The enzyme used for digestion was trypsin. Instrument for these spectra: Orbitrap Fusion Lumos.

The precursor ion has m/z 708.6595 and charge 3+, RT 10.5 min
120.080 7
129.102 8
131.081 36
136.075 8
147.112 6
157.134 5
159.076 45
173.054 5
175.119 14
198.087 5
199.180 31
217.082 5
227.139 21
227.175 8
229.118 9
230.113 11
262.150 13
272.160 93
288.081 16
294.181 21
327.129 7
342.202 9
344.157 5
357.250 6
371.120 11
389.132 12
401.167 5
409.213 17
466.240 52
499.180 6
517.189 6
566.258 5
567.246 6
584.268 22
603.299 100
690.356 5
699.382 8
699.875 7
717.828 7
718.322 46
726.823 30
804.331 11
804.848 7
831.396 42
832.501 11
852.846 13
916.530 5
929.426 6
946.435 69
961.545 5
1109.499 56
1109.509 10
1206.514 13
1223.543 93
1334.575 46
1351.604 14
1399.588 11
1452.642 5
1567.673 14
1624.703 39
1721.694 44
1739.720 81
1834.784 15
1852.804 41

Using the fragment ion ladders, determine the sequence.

The precursor ion (m/z 708.6595, charge 3+) has a neutral mass of 2122.957 Da.

We read the y series from the C-terminus, starting from water plus a proton (19.018):
y1 175.119: +156.101 = R
y2 262.150: +87.031 = S
y4 466.240: +204.090 = a gap, perhaps F + G
y5 603.299: +137.059 = H
y6 718.322: +115.023 = D
y8 946.435: +228.113 = a gap, perhaps D + L/I, or E + V, or M + P
y9 1109.499: +163.064 = Y
y10 1223.543: +114.044 = N
y11 1351.604: +128.061 = Q
y12 1452.642: +101.038 = T
y13 1567.673: +115.031 = D
y14 1624.703: +57.030 = G
y15 1739.720: +115.017 = D
y16 1852.804: +113.084 = L/I
MH+ - last y ion: 271.16 = an open gap

In the b series, reading runs from the N-terminus and begins at a proton (1.007):
b2 159.076: +158.069 = a gap, perhaps A + S, or G + T
b3 272.160: +113.084 = L/I

What the steps support is [158.069]LLDGDTQNY[228.113]DH[204.090]SR; they leave the rest open. Read L as L or I.

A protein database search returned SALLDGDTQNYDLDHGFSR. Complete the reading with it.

158.069 Da is SA, whose residues add up to 158.069.
228.113 Da is DL, whose residues add up to 228.111.
204.090 Da is GF, whose residues add up to 204.090.
Whole peptide: calculated 2122.956 Da, measured 2122.957.

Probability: 99%
Fragment ions:
y5: 603.299
b3: 272.160
y10: 1223.543
y15: 1739.720
y8: 946.435
y9: 1109.499
y4: 466.240
y6: 718.322
y11-NH3: 1334.575
b2: 159.076
y16: 1852.804
y14: 1624.703
a2: 131.081
int(LL-CO): 199.180
y12²⁺: 726.823
int(DGD): 288.081
y16-H2O: 1834.784
y13: 1567.673
y11: 1351.604
y1: 175.119
y10-NH3: 1206.514
y2: 262.150
int(DGDT): 389.132
y14-NH3²⁺: 804.331
int(TQ): 230.113
int(LLD): 342.202
int(LD): 229.118
int(LL): 227.175
imm(Y): 136.075
imm(F): 120.080
y12-H2O²⁺: 717.828
int(DG): 173.054
int(LDGD): 401.167
int(DT): 217.082
y12: 1452.642
int(TQN): 344.157